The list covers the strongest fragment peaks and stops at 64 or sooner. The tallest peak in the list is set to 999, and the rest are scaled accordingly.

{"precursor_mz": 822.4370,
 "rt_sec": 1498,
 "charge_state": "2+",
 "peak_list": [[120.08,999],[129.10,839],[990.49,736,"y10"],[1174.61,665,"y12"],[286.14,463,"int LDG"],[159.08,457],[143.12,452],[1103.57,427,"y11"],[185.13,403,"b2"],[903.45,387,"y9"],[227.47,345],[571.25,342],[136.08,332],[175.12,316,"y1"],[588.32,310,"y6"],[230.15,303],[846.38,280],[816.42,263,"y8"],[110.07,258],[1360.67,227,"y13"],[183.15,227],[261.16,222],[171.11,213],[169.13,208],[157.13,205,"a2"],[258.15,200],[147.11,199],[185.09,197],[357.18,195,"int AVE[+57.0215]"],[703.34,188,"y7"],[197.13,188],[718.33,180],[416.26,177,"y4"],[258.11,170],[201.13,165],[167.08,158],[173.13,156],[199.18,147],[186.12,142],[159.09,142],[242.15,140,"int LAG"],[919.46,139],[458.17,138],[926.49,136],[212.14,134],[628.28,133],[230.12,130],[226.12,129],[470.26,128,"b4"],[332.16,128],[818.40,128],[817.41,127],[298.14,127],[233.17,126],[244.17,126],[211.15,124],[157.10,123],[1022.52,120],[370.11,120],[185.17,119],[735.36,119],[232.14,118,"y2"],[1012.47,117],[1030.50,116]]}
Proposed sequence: LAVE[+57.0215]ALSSLDGDLAGR
Chance of being right: 85%
Formula: C69H118N20O26; Monoisotopic mass: 1642.8526 Da; Mass error: +4.2 ppm; Share of listed intensity explained: 34%; Bond coverage: 12 of 15; Protein: Creatine kinase B-type (CKB, P12277); Location: 157-172; Observed mass: 1642.859 Da

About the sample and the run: The sample analysed here came from Homo sapiens. Enzyme used for proteolysis: trypsin. The measurements used Q Exactive HF as the mass spectrometer and HCD for fragmentation.